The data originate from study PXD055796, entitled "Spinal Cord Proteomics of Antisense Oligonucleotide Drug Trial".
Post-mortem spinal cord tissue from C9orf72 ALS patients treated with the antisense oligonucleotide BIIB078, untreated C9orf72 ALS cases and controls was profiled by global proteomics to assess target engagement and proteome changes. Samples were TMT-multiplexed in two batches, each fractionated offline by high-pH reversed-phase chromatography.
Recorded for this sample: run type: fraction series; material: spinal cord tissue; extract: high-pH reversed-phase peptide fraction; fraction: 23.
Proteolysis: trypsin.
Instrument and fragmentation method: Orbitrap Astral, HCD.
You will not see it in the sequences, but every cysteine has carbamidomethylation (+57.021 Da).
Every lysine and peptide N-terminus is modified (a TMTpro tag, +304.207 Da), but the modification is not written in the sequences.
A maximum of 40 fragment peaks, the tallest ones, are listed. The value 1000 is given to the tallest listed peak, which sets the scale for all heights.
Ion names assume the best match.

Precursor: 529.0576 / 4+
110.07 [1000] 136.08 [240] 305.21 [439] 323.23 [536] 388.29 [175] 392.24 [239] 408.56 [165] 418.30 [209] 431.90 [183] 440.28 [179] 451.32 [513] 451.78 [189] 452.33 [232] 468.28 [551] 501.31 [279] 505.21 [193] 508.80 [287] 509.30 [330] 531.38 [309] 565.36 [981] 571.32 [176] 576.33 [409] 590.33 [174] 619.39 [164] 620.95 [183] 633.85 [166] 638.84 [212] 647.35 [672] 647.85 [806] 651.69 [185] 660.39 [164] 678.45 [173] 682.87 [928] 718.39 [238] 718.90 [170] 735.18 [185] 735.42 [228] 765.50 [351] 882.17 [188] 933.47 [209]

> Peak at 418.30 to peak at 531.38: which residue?
Gap: 113.08 | Match: leucine or isoleucine (L/I) | Residue mass: 113.08

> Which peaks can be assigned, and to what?
451.32 = y1; 565.36 = y2; 678.45 = y3; 418.30 = b1; 531.38 = b2; 765.50 = b4; 451.78 = b5++; 508.80 = b6++; 590.33 = b7++; 647.35 = b8++; 431.90 = b8+++; 682.87 = b9++; 718.39 = b10++; 638.84 = b8-NH3++; 110.07 = immonium H; 136.08 = immonium Y; 305.21 = tag ion; 509.30 = b6++ iso1; 647.85 = b8++ iso1

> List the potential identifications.
IIPHHNYNAAINK (0.99)

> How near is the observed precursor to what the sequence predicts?
m/z calculated: 529.0595. Resulting error: -3.6 ppm.

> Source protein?
Coagulation factor IX (F9, P00740), residues 299 to 311.

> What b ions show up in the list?
b1, b2, b4, b5, b6, b7, b8, b9 and b10.